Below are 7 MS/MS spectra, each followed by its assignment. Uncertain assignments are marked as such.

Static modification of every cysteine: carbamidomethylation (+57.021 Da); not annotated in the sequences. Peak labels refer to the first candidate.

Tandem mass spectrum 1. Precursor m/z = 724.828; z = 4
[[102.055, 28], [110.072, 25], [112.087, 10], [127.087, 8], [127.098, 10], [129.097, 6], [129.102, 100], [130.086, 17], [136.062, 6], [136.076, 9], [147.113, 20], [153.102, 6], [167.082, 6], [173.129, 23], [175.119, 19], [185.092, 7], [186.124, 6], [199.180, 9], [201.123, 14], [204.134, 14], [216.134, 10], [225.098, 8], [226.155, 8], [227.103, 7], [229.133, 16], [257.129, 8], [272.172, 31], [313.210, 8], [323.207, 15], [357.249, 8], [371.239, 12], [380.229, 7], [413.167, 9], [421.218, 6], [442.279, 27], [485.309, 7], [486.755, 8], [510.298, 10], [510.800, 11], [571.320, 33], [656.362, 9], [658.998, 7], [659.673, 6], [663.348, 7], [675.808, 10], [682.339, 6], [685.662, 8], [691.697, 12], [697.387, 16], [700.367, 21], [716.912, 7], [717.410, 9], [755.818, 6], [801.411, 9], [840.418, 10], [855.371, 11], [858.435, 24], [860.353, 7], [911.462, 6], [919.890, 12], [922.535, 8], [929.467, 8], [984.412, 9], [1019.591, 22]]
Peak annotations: none
Match: not identified

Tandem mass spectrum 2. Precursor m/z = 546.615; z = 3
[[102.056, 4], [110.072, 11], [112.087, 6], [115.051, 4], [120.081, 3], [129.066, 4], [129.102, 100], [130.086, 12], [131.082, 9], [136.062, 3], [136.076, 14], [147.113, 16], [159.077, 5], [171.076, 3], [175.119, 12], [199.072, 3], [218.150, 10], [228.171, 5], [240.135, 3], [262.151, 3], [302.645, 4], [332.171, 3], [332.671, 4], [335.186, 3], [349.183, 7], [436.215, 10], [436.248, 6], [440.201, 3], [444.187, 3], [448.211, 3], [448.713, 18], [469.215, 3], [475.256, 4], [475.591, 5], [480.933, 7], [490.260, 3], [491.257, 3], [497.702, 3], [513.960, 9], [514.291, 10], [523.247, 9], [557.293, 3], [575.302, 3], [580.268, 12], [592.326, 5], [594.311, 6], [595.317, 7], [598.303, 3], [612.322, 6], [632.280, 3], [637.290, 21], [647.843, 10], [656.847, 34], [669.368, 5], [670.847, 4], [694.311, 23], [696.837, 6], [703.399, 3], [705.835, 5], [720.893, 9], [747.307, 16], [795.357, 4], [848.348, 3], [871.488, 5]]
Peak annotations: none
Match: unassigned

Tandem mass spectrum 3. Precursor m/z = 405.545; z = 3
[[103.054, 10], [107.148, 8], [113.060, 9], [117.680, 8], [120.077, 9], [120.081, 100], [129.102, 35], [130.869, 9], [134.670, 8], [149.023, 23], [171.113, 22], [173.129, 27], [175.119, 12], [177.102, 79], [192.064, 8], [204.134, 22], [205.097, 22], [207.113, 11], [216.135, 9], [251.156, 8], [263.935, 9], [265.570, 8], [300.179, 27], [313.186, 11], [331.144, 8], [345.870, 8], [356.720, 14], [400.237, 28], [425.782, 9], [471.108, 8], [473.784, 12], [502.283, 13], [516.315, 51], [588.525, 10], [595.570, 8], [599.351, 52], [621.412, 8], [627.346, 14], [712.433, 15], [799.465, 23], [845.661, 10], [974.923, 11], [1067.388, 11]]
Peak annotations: y2 +GK (204.134) | y5 +PSK (516.315) | b2 +LG (171.113) | y1-H2O (129.102) | y6-H3PO4 (599.351) | y7-H3PO4 (712.433) | y7-H3PO4++ (356.720) | y8-H3PO4 (799.465) | y8-H3PO4++ (400.237) | y9-H3PO4++ (473.784) | y10-H3PO4++ (502.283) | b3-H2O (300.179) | internal-GF-CO (177.102) | internal-GF (205.097) | internal-SK (216.135) | internal-PSK (313.186) | imm F (120.081)
Match: LGFSLT(ph)PSKGK
Probability correct: 99%

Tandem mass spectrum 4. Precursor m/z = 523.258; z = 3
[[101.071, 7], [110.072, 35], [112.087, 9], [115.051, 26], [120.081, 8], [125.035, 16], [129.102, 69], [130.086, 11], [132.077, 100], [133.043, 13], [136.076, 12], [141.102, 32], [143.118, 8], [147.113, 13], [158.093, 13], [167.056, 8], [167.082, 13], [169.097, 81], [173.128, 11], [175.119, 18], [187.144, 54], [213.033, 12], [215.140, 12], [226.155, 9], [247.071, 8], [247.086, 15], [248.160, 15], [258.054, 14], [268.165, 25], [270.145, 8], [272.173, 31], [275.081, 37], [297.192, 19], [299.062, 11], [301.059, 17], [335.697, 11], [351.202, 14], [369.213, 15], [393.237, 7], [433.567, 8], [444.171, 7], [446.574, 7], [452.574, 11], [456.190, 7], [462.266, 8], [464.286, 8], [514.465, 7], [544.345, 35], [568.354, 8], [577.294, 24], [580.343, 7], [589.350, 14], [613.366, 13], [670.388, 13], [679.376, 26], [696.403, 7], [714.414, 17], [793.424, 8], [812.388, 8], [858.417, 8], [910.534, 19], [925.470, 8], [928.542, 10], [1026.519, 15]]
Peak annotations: y1 +K (147.113) | y2 +T (248.160) | y5 +PAK (544.345) | y7 +TS(ph) (812.388) | y8 +L (925.470) | y9 +T (1026.519) | b2 +NC (275.081) | y1-H2O (129.102) | y1-NH3 (130.086) | y6-H3PO4 (613.366) | y7-H3PO4 (714.414) | y9-H3PO4 (928.542) | b2-NH3 (258.054) | a2 (247.086) | imm C(cam) (133.043)
Match: NCPAVTLTS(ph)PAKTK
Probability correct: 95%

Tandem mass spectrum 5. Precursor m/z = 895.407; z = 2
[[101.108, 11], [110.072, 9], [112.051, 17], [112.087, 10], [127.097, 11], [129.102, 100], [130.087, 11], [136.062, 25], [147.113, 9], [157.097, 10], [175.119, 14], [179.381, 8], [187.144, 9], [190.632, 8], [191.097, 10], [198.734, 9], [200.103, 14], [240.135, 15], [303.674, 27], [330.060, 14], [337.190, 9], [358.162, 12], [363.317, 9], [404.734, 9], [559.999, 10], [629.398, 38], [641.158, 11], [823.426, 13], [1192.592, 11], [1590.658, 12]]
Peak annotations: none
Match: unidentified

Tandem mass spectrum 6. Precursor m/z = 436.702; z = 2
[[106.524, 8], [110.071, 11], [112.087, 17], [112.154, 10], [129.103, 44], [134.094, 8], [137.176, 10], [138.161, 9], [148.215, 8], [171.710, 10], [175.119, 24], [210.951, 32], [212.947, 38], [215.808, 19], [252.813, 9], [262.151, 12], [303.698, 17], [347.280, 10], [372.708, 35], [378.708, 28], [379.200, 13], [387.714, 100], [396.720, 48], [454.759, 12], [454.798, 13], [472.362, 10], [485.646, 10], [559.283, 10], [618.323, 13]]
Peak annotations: y1 +R (175.119) | y2 +S (262.151) | y6-H3PO4 (618.323) | parent-H3PO4++ (387.714) | imm R-NH3 (112.087)
Match: RSSLS(ph)SR
Probability correct: 55%
Could also be: RS(ph)SLSSR (25%); RSS(ph)LSSR (15%)
Localization is not certain.

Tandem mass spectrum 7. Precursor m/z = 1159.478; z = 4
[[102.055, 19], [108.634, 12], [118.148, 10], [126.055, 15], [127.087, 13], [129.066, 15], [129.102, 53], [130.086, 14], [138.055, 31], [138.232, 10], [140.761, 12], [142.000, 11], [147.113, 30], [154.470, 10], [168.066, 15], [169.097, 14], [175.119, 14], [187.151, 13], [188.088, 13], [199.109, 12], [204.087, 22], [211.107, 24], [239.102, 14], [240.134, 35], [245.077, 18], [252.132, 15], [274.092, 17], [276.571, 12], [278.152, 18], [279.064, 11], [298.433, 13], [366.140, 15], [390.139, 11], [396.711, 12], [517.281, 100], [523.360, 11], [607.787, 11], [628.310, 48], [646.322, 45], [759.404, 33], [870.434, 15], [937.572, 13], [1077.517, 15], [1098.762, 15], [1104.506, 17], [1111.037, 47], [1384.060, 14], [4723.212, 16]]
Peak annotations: none
Match: none found

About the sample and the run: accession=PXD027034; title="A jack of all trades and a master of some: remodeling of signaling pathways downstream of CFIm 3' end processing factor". The sample analysed here came from Homo sapiens. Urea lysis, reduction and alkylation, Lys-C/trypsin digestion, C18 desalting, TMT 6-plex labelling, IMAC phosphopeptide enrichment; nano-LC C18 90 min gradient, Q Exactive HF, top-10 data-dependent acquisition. Tandem mass spectra were obtained on Q Exactive HF.